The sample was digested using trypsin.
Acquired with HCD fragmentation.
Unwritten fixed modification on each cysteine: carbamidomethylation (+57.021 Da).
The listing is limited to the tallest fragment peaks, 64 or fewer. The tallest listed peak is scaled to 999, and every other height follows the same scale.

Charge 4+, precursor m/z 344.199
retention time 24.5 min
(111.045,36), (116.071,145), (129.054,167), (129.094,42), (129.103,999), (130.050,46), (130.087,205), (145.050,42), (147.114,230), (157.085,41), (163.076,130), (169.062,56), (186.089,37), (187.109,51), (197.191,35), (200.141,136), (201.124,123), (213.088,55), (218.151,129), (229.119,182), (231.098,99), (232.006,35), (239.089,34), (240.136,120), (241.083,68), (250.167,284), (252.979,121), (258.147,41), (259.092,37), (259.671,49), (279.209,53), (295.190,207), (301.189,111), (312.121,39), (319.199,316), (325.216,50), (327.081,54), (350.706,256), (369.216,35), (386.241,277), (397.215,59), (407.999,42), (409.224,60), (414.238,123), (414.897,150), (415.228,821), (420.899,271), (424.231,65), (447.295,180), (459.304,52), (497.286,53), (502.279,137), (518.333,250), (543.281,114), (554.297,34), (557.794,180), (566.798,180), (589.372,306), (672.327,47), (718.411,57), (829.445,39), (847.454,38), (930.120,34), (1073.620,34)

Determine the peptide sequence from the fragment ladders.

The uncharged mass of the precursor at m/z 344.199 (4+) is 1372.767 Da.

y ions: C-terminus first, starting mass water plus a proton (19.018):
y1 147.114: +128.096 = K
y2 218.151: +71.037 = A
y3 319.199: +101.048 = T
y4 447.295: +128.096 = K
y5 518.333: +71.038 = A
y6 589.372: +71.039 = A
y7 718.411: +129.039 = E
y8 847.454: +129.043 = E
Remaining mass between the last y ion and MH+: 526.32 = a gap, not read here

Reading, N- to C-terminus: [526.32]EEAAKTAK (unresolved stretches are given as masses).

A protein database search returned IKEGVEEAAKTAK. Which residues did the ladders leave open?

- IKEGV: calculated 526.311, observed 526.32
Total: 1372.756 Da calculated, 1372.767 Da from the precursor.

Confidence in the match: 99%
Annotated peaks: 129.103 (y1-H2O), 415.228 (y8-H2O 2+), 319.199 (y3), 589.372 (y6), 420.899 (y12 3+), 350.706 (y7-H2O 2+), 518.333 (y5), 147.114 (y1), 295.190 (y6 2+), 130.087 (y1-NH3), 229.119 (int VE), 447.295 (y4), 566.798 (y11 2+), 557.794 (y11-H2O 2+), 502.279 (y10 2+), 200.141 (y2-H2O), 218.151 (y2), 414.238 (int KEGV), 201.124 (y2-NH3), 240.136 (int KE-H2O), 301.189 (y3-H2O), 231.098 (int EE-CO), 241.083 (int EE-H2O), 424.231 (y8 2+), 718.411 (y7), 259.671 (y5 2+), 258.147 (int KE), 829.445 (y8-H2O), 847.454 (y8), 259.092 (int EE)